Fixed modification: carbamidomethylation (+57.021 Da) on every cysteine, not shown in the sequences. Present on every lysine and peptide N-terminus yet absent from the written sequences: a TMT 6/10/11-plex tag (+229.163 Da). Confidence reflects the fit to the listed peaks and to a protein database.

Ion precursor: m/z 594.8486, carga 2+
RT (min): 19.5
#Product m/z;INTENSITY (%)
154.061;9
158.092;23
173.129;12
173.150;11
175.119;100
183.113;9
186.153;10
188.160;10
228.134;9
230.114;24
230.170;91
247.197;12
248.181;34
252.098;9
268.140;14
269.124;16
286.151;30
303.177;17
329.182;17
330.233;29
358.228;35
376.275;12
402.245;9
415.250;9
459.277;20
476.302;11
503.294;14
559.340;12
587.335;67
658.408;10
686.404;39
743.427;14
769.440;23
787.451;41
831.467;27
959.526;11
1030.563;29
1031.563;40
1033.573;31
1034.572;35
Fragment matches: [(175.119, "y1 +R"), (303.177, "y2 +Q"), (402.245, "y3 +V"), (503.294, "y4 +T"), (831.467, "y7 +TQV"), (358.228, "b1 +Q"), (459.277, "b2 +T"), (587.335, "b3 +Q"), (686.404, "b4 +V"), (787.451, "b5 +T"), (158.092, "y1-NH3"), (286.151, "y2-NH3"), (769.440, "b5-H2O"), (330.233, "a1"), (559.340, "a3"), (658.408, "a4"), (228.134, "internal-QV"), (230.114, "internal-TQ"), (329.182, "internal-TQV"), (230.170, "whole tag")]
Assignment: QTQVTVQR (prob. 99%)
Modified residues: only the fixed ones
Mass error: +0.1 ppm
Matched intensity: 66%
Cleavages seen: 7 of 7
Neutral mass: 1187.683 Da
Residues whose order the peaks leave open: none

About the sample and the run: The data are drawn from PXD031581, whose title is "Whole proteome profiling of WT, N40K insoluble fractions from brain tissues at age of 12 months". The sample was prepared from Mus musculus. Recorded for this sample: run type: fraction series; material: hippocampus; time: 12 months of age; extract: RIPA-insoluble fraction (8 M urea, 2% SDS); tmt mix: wild type and N40K transgenic; fraction: 29. Proteins were proteolysed with trypsin. Setup: Q Exactive HF, HCD.